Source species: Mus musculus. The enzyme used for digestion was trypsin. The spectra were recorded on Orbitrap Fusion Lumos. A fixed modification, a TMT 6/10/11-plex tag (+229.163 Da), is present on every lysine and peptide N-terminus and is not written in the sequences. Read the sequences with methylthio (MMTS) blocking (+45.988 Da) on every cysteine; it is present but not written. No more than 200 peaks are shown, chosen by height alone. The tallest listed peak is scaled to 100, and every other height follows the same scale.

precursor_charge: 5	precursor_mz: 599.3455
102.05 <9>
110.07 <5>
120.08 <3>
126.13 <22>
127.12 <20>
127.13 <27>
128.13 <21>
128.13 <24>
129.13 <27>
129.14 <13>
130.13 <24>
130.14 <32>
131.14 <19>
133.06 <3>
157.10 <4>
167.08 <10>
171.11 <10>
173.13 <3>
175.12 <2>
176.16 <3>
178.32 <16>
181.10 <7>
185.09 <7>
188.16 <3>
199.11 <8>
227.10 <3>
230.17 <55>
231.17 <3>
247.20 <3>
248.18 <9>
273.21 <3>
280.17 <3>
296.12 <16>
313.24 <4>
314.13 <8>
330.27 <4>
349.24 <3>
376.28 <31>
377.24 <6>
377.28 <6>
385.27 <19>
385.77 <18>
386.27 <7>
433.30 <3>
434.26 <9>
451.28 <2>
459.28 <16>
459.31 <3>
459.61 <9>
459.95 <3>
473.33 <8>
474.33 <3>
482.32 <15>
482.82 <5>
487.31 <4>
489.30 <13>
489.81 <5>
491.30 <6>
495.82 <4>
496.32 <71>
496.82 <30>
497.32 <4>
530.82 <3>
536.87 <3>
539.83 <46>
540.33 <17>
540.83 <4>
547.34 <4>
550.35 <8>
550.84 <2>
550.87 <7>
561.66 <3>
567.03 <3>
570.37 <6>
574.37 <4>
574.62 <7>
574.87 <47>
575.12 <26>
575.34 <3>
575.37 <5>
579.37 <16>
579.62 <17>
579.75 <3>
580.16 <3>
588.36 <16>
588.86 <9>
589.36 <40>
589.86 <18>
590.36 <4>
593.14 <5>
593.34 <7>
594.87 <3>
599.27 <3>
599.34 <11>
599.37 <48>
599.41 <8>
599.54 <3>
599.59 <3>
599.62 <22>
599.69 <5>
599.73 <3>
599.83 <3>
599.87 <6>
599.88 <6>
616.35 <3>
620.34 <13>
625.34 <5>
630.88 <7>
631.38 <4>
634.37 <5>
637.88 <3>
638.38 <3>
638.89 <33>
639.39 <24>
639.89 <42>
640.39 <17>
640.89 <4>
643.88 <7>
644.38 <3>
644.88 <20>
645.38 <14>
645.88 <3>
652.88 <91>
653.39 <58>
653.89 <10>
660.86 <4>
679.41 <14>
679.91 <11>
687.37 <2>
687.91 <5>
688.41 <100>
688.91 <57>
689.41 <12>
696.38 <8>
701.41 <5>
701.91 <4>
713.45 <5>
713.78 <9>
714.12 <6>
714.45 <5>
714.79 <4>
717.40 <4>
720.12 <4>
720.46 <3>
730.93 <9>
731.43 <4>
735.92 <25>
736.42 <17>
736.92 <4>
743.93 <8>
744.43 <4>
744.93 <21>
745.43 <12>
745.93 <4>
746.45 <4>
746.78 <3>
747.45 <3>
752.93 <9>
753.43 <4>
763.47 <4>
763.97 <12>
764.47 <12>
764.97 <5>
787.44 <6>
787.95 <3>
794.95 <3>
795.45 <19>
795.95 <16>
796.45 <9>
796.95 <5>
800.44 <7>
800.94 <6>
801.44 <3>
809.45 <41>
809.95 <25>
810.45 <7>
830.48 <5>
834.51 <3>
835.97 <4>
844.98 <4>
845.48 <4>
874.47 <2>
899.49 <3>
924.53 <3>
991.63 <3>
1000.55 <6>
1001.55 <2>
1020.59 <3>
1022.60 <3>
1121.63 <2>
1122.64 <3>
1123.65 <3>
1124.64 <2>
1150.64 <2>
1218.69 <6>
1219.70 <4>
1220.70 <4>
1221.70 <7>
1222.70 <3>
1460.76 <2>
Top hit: FGLSKPSEPSEPTVTKEDK (99%)
Modifications: only the fixed ones | Mass error: -1.0 ppm | Bonds covered: 17 of 18 | Protein's organism: Mus musculus | Measured neutral mass: 2991.691 Da
Peaks accounted for: 102.05 immonium E, 120.08 immonium F, 126.13 reporter, 127.12 reporter, 127.13 reporter, 128.13 reporter, 128.13 reporter, 129.13 reporter, 129.14 reporter, 130.13 reporter, 130.14 reporter, 131.14 reporter, 157.10 internal PS-28, 167.08 internal PS-18, 171.11 internal GL, 181.10 internal PT-18, 185.09 internal PS, 199.11 internal PT, 227.10 internal EP, 230.17 cleaved tag, 231.17 cleaved tag iso1, 296.12 internal PSE-18, 314.13 internal PSE, 349.24 a1, 376.28 y1, 377.24 b1, 377.28 y1 iso1, 434.26 b2, 459.28 y8^3, 459.31 internal TK, 459.61 y8^3 iso1, 459.95 y8^3 iso2, 487.31 b5-18^2, 489.30 y4^2, 489.81 y4^2 iso1, 491.30 y2, 496.32 b5^2, 496.82 b5^2 iso1, 497.32 b5^2 iso2, 530.82 y5-18^2, 539.83 y5^2, 540.33 y5^2 iso1, 540.83 y5^2 iso2, 547.34 b3, 588.36 b7^2, 588.86 b7^2 iso1, 589.36 y6^2, 589.86 y6^2 iso1, 590.36 y6^2 iso2, 620.34 y3, 630.88 y7-18^2, 631.38 y7-18^2 iso1, 634.37 b4, 639.89 y7^2, 640.39 y7^2 iso1, 640.89 y7^2 iso2, 643.88 b8-18^2, 644.38 b8-18^2 iso1, 652.88 b8^2, 653.39 b8^2 iso1, 653.89 b8^2 iso2, 679.41 y8-18^2, 679.91 y8-18^2 iso1, 688.41 y8^2, 688.91 y8^2 iso1, 689.41 y8^2 iso2, 701.41 b9^2, 701.91 b9^2 iso1, 735.92 b10-18^2, 736.42 b10-18^2 iso1, 736.92 b10-18^2 iso2, 743.93 y9-18^2, 744.43 y9-18^2 iso1, 744.93 b10^2, 745.43 b10^2 iso1, 745.93 b10^2 iso2, 752.93 y9^2, 753.43 y9^2 iso1, 787.44 y10-18^2, 787.95 y10-18^2 iso1, 800.44 b11-18^2, 800.94 b11-18^2 iso1, 801.44 b11-18^2 iso2, 809.45 b11^2, 809.95 b11^2 iso1, 810.45 b11^2 iso2, 835.97 y11-18^2, 844.98 y11^2, 845.48 y11^2 iso1, 899.49 b13-18^2, 991.63 b5